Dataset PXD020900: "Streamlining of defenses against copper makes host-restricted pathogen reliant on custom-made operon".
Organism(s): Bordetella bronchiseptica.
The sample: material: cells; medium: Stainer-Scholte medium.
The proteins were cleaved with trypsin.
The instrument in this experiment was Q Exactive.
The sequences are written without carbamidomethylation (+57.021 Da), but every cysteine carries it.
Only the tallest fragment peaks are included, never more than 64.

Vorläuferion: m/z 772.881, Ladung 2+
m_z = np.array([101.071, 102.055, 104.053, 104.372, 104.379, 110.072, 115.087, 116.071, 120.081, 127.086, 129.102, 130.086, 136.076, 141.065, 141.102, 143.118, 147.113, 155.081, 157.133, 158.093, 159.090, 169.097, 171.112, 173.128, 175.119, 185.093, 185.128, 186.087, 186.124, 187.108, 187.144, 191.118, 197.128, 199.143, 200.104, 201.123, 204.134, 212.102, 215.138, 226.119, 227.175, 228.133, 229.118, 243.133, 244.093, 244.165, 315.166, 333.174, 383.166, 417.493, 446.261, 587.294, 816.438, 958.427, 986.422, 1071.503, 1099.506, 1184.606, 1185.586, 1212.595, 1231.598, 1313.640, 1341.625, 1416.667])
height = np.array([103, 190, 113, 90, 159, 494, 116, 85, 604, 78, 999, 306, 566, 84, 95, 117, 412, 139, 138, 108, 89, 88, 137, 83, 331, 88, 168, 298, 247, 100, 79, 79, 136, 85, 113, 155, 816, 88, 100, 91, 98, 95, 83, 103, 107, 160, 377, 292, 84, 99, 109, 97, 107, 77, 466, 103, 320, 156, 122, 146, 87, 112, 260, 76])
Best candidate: [-17.0265]-QDRPETFELIEGK
ID confidence: 99%
Modified residues: cyclisation to pyroglutamate on the N-terminus
Matched intensity: 50%
Backbone bonds with an ion: 6 of 12
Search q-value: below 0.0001
From protein: Lipopolysaccharide export system protein LptA (lptA, A0ABR4RLK4)
Organism: Bordetella bronchiseptica
Assignments: 101.071 immonium Q, 102.055 immonium E, 120.081 immonium F, 129.102 y1-H2O+, 130.086 y1-NH3+, 147.113 y1+, 186.124 y2-H2O+, 187.108 y2-NH3+, 204.134 y2+, 315.166 y3-H2O+, 333.174 y3+, 383.166 b3+, 446.261 y4+, 958.427 a8+, 986.422 b8+, 1099.506 b9+, 1212.595 b10+, 1313.640 a11+, 1341.625 b11+